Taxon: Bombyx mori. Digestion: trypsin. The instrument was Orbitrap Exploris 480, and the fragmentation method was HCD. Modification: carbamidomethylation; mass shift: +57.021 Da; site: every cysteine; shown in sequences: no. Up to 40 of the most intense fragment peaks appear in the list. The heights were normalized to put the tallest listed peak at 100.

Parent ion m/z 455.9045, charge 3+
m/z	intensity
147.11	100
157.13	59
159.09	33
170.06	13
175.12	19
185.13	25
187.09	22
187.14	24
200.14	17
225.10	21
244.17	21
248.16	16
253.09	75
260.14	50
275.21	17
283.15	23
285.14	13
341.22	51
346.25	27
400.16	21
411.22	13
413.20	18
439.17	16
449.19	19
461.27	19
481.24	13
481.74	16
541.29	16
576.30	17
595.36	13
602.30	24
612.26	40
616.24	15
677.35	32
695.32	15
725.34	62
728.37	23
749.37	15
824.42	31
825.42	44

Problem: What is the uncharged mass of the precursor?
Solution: Multiplying (m/z − 1.00728) by 3 gives a neutral mass of 1364.692 Da.

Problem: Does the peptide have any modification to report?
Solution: Modifications to report: none.

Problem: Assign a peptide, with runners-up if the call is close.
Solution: KGAFHPSMVYTK 99%

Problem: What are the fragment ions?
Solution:
m/z 147.11: y1+
m/z 248.16: y2+
m/z 411.22: y3+
m/z 481.74: y8++
m/z 541.29: b5+
m/z 728.37: y6+
m/z 825.42: y7+

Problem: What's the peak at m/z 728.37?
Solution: You are looking at y6+ at m/z 728.37, which corresponds to the last 6 residues (SMVYTK), charge 1+.

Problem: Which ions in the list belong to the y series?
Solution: y1, y2, y3, y6, y7 and y8.

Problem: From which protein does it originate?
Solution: Beta-hexosaminidase (A0A8R2AJL6), residues 259 to 270.

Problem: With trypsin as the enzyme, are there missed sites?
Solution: Total missed: 1 (after K1).